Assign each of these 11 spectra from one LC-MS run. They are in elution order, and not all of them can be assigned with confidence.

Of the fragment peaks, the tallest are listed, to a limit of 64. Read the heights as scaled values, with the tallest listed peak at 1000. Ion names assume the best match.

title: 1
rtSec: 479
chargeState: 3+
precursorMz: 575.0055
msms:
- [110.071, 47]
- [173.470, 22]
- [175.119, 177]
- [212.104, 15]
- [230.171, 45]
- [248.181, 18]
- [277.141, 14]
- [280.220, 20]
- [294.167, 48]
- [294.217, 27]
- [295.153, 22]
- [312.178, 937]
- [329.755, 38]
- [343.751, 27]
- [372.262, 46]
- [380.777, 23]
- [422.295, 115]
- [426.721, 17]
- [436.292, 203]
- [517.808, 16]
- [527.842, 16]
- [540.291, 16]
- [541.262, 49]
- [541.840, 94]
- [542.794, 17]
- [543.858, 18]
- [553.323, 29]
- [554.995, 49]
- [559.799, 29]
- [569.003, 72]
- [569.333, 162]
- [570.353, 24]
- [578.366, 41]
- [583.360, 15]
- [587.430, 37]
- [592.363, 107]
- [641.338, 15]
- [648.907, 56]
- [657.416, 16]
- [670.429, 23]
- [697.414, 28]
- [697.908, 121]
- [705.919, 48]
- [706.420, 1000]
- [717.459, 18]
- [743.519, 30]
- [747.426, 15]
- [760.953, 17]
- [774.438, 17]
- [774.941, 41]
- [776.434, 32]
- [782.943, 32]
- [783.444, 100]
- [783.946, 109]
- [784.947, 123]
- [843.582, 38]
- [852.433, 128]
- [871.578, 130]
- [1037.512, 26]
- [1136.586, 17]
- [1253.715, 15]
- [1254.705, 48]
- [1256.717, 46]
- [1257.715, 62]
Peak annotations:
175.119,y1 +R
312.178,y2 +H
540.291,y4 +ID
641.338,y5 +T
852.433,y7 +PN
426.721,y7++
1037.512,y9 +GQ
1136.586,y10 +V
587.430,b1 +(tmt)-K(tmt)
294.217,b1++
343.751,b2++ +V
743.519,b3 +G
372.262,b3++
871.578,b4 +Q
436.292,b4++
541.840,b6++ +PN
592.363,b7++ +T
648.907,b8++ +I
706.420,b9++ +D
294.167,y2-H2O
295.153,y2-NH3
583.360,b7-H2O++
697.414,b9-H2O++
697.908,b9-NH3++
843.582,a4
569.003,p-H2O+++
569.333,p-NH3+++
212.104,int(PN)
541.262,int(PNTID)
110.071,immonium H
230.171,intact tag
Proposed sequence: (tmt)-K(tmt)VGQPNTIDHR (99%)

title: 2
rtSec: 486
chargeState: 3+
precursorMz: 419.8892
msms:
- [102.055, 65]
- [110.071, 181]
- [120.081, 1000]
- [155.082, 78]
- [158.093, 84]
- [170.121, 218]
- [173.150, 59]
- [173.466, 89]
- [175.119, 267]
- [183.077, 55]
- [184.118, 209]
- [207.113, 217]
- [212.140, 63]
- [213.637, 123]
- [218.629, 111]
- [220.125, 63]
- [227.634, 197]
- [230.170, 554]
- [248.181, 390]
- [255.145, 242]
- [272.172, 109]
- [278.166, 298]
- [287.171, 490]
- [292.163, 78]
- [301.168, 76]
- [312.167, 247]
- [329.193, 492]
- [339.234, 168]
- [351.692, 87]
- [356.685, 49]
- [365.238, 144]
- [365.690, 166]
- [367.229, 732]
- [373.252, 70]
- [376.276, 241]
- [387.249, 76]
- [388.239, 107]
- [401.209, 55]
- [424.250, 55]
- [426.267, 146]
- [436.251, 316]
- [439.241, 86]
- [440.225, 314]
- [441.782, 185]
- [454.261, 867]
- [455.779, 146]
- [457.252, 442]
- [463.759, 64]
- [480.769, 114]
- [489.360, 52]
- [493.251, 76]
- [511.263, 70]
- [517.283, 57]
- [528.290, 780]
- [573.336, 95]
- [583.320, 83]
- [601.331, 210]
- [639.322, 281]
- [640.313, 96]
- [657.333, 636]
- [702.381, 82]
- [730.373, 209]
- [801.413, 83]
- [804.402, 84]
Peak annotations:
175.119,y1 +R
272.172,y2 +P
329.193,y3 +G
457.252,y4 +Q
528.290,y5 +A
657.333,y6 +E
804.402,y7 +F
367.229,b1 +(tmt)-H
184.118,b1++
454.261,b2 +S
227.634,b2++
601.331,b3 +F
301.168,b3++
730.373,b4 +E
365.690,b4++
801.413,b5 +A
401.209,b5++
158.093,y1-NH3
255.145,y2-NH3
312.167,y3-NH3
439.241,y4-H2O
440.225,y4-NH3
511.263,y5-NH3
639.322,y6-H2O
436.251,b2-H2O
218.629,b2-H2O++
583.320,b3-H2O
292.163,b3-H2O++
356.685,b4-H2O++
339.234,a1
426.267,a2
573.336,a3
702.381,a4
155.082,int(GP)
102.055,immonium E
110.071,immonium H
120.081,immonium F
230.170,intact tag
Proposed sequence: (tmt)-HSFEAQGPR (99%)

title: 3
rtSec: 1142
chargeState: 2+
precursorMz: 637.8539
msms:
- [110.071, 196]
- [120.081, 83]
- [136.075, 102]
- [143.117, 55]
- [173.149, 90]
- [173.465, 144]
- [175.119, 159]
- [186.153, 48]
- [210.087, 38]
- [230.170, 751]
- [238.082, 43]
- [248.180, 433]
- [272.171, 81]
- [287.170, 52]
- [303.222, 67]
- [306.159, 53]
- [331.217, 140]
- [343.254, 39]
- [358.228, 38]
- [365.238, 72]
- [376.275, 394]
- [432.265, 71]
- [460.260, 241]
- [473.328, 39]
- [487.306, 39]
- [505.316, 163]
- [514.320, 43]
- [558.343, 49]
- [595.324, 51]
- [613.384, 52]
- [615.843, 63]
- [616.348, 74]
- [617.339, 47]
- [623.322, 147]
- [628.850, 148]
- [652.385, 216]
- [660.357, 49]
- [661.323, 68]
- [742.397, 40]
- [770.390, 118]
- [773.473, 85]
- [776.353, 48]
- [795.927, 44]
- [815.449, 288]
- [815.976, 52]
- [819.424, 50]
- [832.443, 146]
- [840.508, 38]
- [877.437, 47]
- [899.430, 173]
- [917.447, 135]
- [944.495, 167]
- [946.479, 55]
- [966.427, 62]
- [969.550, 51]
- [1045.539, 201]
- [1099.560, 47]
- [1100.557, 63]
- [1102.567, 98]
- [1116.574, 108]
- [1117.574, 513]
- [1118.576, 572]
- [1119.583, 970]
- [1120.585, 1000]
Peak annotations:
175.119,y1 +R
306.159,y2 +M
946.479,y8
514.320,b3 +(tmt)-VGQ
613.384,b4 +V
840.508,b6 +VQ
969.550,b7 +E
628.850,p-H2O++
230.170,intact tag
Proposed sequence: (tmt)-VGQVVQEMR (80%) or something else (20%)

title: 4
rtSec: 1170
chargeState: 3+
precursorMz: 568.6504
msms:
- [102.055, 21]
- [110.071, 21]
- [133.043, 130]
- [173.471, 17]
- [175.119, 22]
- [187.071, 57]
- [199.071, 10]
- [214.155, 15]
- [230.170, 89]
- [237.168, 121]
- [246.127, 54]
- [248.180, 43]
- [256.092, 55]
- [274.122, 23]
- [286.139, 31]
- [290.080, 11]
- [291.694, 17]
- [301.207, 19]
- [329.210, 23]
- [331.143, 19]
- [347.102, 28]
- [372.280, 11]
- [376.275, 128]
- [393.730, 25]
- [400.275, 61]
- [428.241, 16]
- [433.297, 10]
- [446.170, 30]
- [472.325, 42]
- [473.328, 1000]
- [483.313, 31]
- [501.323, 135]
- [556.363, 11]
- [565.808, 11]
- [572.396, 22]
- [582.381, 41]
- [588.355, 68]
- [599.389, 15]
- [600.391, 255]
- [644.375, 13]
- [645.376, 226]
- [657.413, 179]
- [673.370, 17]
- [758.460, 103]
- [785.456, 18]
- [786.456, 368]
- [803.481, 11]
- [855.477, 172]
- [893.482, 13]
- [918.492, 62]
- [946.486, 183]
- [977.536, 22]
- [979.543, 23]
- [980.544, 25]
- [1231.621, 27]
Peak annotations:
376.275,y1 +K(tmt)
473.328,y2 +P
237.168,y2++
588.355,y3 +D
645.376,y4 +G
758.460,y5 +L
918.492,y6 +C(cam)
301.207,b1 +(tmt)-A
400.275,b2 +V
501.323,b3 +T
600.391,b4 +V
657.413,b5 +G
786.456,b6 +E
946.486,b7 +C(cam)
1231.621,b10 +LGD
483.313,b3-H2O
582.381,b4-H2O
372.280,a2
572.396,a4
187.071,int(GE)
246.127,int(C(cam)L-CO)
274.122,int(C(cam)L)
286.139,int(VGE)
290.080,int(EC(cam))
331.143,int(C(cam)LG)
347.102,int(GEC(cam))
446.170,int(VGEC(cam))
102.055,immonium E
133.043,immonium C(cam)
230.170,intact tag
Proposed sequence: (tmt)-AVTVGEC(cam)LGDPK(tmt) (99%)

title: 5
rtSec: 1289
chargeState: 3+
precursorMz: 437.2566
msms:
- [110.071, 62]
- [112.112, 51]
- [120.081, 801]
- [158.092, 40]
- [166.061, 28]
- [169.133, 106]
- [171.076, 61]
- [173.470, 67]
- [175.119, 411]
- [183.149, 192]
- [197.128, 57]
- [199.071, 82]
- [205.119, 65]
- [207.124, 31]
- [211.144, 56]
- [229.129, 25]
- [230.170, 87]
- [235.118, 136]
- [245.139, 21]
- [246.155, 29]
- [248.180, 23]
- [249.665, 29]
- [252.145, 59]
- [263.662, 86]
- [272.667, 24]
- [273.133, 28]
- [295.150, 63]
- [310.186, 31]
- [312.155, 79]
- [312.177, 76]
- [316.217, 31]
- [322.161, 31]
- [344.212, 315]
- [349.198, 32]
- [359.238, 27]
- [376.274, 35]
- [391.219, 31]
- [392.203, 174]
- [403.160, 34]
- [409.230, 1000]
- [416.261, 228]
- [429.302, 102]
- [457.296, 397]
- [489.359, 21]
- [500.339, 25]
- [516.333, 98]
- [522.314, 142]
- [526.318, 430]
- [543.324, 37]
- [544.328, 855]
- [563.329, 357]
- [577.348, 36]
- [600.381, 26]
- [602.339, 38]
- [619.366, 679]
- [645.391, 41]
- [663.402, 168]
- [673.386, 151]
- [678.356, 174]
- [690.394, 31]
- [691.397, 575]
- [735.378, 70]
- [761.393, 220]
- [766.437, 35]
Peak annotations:
175.119,y1 +R
312.177,y2 +H
409.230,y3 +P
205.119,y3++
522.314,y4 +L
619.366,y5 +P
310.186,y5++
766.437,y6 +F
344.212,b1 +(tmt)-N
457.296,b2 +L
544.328,b3 +S
691.397,b4 +F
158.092,y1-NH3
295.150,y2-NH3
391.219,y3-H2O
392.203,y3-NH3
602.339,y5-NH3
526.318,b3-H2O
673.386,b4-H2O
316.217,a1
429.302,a2
516.333,a3
663.402,a4
183.149,int(PL-CO)
207.124,int(PH-CO)
211.144,int(PL)
235.118,int(PH)
110.071,immonium H
120.081,immonium F
230.170,intact tag
Proposed sequence: (tmt)-NLSFPLPHR (99%)

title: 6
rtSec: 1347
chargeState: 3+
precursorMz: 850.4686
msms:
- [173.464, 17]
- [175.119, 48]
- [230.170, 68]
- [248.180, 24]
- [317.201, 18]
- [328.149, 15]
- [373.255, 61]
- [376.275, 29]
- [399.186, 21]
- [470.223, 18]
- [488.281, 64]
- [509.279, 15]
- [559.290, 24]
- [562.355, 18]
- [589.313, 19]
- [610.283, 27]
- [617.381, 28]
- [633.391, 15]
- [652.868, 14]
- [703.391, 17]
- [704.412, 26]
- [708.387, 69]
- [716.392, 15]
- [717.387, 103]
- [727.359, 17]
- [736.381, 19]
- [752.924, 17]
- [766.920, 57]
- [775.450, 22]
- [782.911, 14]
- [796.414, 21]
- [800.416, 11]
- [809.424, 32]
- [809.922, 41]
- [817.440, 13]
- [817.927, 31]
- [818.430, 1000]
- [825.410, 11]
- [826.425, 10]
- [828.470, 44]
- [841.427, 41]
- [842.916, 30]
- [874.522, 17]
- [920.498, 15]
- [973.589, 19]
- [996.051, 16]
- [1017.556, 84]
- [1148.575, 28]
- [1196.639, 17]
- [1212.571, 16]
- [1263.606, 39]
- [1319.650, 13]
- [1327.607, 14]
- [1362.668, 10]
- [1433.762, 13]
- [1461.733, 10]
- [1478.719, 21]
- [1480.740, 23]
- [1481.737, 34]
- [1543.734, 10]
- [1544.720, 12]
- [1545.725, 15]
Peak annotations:
376.275,y1 +K(tmt)
562.355,y2 +W
633.391,y3 +A
317.201,y3++
920.498,y6 +GTE
1017.556,y7 +P
509.279,y7++
996.051,y14++
559.290,b3 +(tmt)-VDD
652.868,b8++
1433.762,b9 +E
717.387,b9++
766.920,b10++ +V
708.387,b9-H2O++
230.170,intact tag
Proposed sequence: (tmt)-VDDK(tmt)PAYGEVPGTEAWK(tmt) (99%)
Likely co-fragmented peptide: (tmt)-STGNFM(ox)TLDDVVR, 2+, precursor 850.43. Ions: y1 175.119, y3 373.255, y4 488.281, b4 589.313, y6 716.392, b5 736.381, y7 817.440, b9 1212.571, b10 1327.607

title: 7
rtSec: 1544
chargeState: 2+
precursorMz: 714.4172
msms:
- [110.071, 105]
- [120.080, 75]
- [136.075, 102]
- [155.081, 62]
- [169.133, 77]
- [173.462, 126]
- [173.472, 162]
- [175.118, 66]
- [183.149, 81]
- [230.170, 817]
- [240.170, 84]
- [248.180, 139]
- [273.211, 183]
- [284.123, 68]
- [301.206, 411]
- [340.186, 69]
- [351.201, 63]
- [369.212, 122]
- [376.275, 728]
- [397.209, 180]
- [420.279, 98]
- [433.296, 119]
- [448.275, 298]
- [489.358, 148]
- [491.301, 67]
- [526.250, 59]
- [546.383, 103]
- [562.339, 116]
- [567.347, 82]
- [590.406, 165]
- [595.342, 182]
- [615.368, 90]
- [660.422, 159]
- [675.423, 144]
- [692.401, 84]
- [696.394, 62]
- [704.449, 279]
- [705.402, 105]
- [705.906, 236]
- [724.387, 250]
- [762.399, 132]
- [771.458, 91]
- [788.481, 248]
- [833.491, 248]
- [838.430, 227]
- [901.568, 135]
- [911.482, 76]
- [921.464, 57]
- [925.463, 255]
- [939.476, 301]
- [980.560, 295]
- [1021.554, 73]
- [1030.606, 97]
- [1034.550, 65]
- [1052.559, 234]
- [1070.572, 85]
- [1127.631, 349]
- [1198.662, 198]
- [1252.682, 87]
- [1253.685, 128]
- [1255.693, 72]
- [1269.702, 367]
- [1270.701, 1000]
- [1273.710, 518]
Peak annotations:
376.275,y1 +K(tmt)
489.358,y2 +I
590.406,y3 +T
704.449,y4 +N
833.491,y5 +E
980.560,y6 +F
1127.631,y7 +F
301.206,b1 +(tmt)-A
448.275,b2 +F
595.342,b3 +F
724.387,b4 +E
838.430,b5 +N
939.476,b6 +T
1052.559,b7 +I
921.464,b6-H2O
1034.550,b7-H2O
273.211,a1
420.279,a2
567.347,a3
696.394,a4
911.482,a6
705.906,p-NH3++
120.080,immonium F
230.170,intact tag
Proposed sequence: (tmt)-AFFENTIK(tmt) (99%)

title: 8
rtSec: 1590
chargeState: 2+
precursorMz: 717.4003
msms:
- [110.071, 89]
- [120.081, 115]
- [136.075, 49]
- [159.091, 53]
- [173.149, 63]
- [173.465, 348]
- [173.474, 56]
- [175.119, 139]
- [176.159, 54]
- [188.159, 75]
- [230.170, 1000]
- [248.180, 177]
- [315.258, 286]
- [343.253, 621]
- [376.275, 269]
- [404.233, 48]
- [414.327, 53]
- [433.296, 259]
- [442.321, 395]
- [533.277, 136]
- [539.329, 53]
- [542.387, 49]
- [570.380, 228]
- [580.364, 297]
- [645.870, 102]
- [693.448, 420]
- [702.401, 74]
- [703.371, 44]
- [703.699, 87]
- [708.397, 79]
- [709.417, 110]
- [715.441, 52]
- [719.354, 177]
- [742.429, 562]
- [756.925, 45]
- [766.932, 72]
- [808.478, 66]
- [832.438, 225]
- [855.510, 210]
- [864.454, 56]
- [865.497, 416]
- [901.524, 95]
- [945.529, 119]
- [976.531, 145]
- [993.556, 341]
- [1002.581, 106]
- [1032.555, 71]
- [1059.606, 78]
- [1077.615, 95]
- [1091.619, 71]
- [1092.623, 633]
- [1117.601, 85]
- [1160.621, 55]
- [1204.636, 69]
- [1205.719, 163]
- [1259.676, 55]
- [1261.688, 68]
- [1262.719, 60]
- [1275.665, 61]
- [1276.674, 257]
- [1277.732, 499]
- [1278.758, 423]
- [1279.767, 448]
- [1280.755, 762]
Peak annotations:
175.119,y1 +R
715.441,y6
901.524,y7 +W
1117.601,y9 +SE
404.233,b2 +(tmt)-SS
533.277,b3 +E
719.354,b4 +W
832.438,b5 +L
945.529,b6 +L
1032.555,b7 +S
1160.621,b8 +Q
1259.676,b9 +V
708.397,p-H2O++
159.091,immonium W
230.170,intact tag
Proposed sequence: (tmt)-SSEWLLSQVR (90%)

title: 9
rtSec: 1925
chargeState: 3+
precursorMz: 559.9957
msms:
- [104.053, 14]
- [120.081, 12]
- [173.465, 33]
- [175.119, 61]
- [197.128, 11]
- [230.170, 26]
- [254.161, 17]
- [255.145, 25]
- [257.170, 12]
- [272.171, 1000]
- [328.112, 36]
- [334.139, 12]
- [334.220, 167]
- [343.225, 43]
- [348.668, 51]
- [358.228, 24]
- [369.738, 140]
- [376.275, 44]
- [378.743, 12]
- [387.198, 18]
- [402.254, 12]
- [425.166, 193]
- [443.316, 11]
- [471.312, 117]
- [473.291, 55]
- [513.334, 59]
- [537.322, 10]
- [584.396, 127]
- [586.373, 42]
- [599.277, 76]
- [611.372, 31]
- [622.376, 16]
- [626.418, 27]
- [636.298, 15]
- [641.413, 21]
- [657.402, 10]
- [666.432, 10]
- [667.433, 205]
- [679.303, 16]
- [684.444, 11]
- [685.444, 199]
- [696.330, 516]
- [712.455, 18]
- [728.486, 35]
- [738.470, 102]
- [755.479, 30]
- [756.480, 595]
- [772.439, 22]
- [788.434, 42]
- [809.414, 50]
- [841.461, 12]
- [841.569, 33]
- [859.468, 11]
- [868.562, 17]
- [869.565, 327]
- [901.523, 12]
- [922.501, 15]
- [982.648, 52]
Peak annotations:
175.119,y1 +R
272.171,y2 +P
387.198,y3 +D
599.277,y5 +PD
696.330,y6 +P
348.668,y6++
809.414,y7 +L
922.501,y8 +L
358.228,b2 +(tmt)-GA
471.312,b3 +L
584.396,b4 +L
685.444,b5 +T
756.480,b6 +A
869.565,b7 +L
982.648,b8 +L
254.161,y2-H2O
255.145,y2-NH3
679.303,y6-NH3
667.433,b5-H2O
738.470,b6-H2O
443.316,a3
728.486,a6
841.569,a7
328.112,int(PDD)
425.166,int(PPDD)
230.170,intact tag
Proposed sequence: (tmt)-GALLTALLPPDDPR (99%)
Likely co-fragmented peptide: (tmt)-ATAIADSMGIDFALIHK(tmt), 4+, precursor 558.81. Ions: y1 376.275, b2 402.254, b3 473.291, y2 513.334, b4 586.373, y3 626.418, b6 772.439, b7 859.468

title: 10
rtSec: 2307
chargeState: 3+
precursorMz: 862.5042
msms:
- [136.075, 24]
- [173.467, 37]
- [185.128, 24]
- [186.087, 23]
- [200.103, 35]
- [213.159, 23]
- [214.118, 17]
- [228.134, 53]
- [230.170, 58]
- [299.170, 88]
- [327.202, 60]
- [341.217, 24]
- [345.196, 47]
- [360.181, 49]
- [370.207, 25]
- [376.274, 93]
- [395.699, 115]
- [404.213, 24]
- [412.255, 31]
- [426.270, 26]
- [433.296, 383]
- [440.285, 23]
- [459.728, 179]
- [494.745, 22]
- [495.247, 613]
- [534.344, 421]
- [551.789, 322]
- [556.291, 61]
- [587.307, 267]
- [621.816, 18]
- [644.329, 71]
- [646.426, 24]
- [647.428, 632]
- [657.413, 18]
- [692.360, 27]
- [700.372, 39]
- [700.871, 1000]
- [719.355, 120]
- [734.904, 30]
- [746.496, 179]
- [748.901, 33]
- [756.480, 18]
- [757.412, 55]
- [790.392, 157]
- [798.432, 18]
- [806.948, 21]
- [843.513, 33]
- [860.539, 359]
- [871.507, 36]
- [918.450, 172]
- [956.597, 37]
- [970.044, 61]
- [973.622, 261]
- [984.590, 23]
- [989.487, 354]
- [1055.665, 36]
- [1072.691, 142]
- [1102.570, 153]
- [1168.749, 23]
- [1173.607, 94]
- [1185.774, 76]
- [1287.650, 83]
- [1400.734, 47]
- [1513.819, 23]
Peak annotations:
376.274,y1 +K(tmt)
433.296,y2 +G
534.344,y3 +T
647.428,y4 +I
746.496,y5 +V
860.539,y6 +N
973.622,y7 +L
1072.691,y8 +V
1185.774,y9 +L
345.196,b1 +(tmt)-D
556.291,b3 +PN
719.355,b4 +Y
790.392,b5 +A
918.450,b6 +Q
989.487,b7 +A
1102.570,b8 +I
1173.607,b9 +A
1287.650,b10 +N
1400.734,b11 +L
1513.819,b12 +L
843.513,y6-NH3
956.597,y7-NH3
1055.665,y8-NH3
1168.749,y9-NH3
185.128,int(AI)
186.087,int(AN)
200.103,int(AQ)
213.159,int(LV)
214.118,int(NV)
228.134,int(NL)
299.170,int(IAN)
327.202,int(VLN)
341.217,int(NLL)
370.207,int(AIAN)
412.255,int(IANL)
426.270,int(VLNV)
440.285,int(NLLV)
136.075,immonium Y
230.170,intact tag
Proposed sequence: (tmt)-DPNYAQAIANLLVLNVITGK(tmt) (99%)

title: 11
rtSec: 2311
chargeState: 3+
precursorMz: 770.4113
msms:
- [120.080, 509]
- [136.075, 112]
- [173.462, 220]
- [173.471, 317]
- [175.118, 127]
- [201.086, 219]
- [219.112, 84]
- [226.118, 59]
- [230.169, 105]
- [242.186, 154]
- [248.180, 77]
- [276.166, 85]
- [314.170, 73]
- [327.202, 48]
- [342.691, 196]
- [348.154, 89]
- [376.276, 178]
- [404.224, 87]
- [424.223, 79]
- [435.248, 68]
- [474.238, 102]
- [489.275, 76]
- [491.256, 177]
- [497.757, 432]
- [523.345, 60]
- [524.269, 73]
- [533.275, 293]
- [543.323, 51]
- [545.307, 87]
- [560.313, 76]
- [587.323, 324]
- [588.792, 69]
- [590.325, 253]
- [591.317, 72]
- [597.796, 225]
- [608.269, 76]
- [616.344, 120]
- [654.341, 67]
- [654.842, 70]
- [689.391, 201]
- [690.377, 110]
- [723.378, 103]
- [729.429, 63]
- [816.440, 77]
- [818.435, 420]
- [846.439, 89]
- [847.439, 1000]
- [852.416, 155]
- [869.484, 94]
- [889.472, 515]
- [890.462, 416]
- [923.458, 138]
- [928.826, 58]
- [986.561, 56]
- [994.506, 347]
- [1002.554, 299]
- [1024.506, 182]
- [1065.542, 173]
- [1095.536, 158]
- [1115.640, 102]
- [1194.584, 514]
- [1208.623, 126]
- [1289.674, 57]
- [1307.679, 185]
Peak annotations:
175.118,y1 +R
276.166,y2 +T
404.224,y3 +Q
491.256,y4 +S
590.325,y5 +V
689.391,y6 +V
818.435,y7 +E
889.472,y8 +A
1002.554,y9 +L
1115.640,y10 +L
474.238,b2 +(tmt)-ED
587.323,b3 +L
847.439,b5 +PY
994.506,b6 +F
1065.542,b7 +A
1194.584,b8 +E
1307.679,b9 +L
723.378,y13-NH3++
201.086,int(AE)
219.112,int(FA)
314.170,int(AEL)
348.154,int(FAE)
608.269,int(PYFAE)
120.080,immonium F
136.075,immonium Y
230.169,intact tag
Proposed sequence: (tmt)-EDLPYFAELLAEVVSQTR (99%)

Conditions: The sample derives from Thermochaetoides thermophila. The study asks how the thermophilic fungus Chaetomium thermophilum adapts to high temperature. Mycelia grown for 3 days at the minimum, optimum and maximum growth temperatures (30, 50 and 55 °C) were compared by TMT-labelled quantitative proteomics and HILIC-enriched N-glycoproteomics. The sample: strain: CGMCC 3.17990; material: mycelium; medium: CCM medium; time: 3 days growth; temperature: 30, 50 and 55 °C mixed in one TMT set; fraction: 15. Proteins were proteolysed with trypsin. The peptide ions were fragmented by HCD; the mass spectrometer was Q Exactive Plus.